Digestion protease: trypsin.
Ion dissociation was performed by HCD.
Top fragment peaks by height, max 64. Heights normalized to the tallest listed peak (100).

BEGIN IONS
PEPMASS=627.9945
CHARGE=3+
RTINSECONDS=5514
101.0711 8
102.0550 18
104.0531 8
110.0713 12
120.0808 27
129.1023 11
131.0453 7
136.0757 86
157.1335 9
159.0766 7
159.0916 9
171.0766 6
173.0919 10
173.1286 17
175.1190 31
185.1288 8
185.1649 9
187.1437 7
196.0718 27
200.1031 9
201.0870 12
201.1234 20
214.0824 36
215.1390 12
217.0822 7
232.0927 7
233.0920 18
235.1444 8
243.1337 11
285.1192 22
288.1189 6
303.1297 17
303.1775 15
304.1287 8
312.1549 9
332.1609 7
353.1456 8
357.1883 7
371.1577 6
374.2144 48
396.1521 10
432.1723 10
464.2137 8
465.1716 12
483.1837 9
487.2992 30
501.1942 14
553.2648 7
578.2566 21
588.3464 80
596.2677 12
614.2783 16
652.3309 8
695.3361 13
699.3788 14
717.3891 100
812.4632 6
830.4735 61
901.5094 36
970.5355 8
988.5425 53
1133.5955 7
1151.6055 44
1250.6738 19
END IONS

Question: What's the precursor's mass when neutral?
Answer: 1880.962 Da, obtained as 3 × (m/z − 1.00728).

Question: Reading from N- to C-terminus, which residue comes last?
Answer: Arginine, symbol R.

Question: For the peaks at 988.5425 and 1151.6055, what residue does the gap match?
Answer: Difference 163.0630, in line with tyrosine (Y) (residue mass 163.0633).

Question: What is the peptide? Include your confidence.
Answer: [Carbamyl]-STAESIVYSALETLAQR (0.85)

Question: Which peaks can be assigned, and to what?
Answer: {"101.0711": "imm. Q", "102.0550": "imm. E", "131.0453": "b1", "136.0757": "imm. Y", "157.1335": "int(AL-CO)", "159.0766": "int(SA)", "173.0919": "int(TA)", "173.1286": "int(SI-CO)", "175.1190": "y1", "185.1288": "int(AL)", "187.1437": "int(TL-CO)", "200.1031": "int(AQ)", "201.0870": "int(AE)", "201.1234": "int(SI)", "214.0824": "b2-H2O", "215.1390": "int(TL)", "217.0822": "int(ES)", "232.0927": "b2", "243.1337": "int(LE)", "285.1192": "b3-H2O", "288.1189": "int(AES)", "303.1297": "b3", "303.1775": "y2", "357.1883": "y3-NH3", "374.2144": "y3", "432.1723": "b4", "487.2992": "y4", "501.1942": "b5-H2O", "588.3464": "y5", "614.2783": "b6-H2O", "699.3788": "y6-H2O", "717.3891": "y6", "812.4632": "y7-H2O", "830.4735": "y7", "901.5094": "y8", "970.5355": "y9-H2O", "988.5425": "y9", "1133.5955": "y10-H2O", "1151.6055": "y10", "1250.6738": "y11"}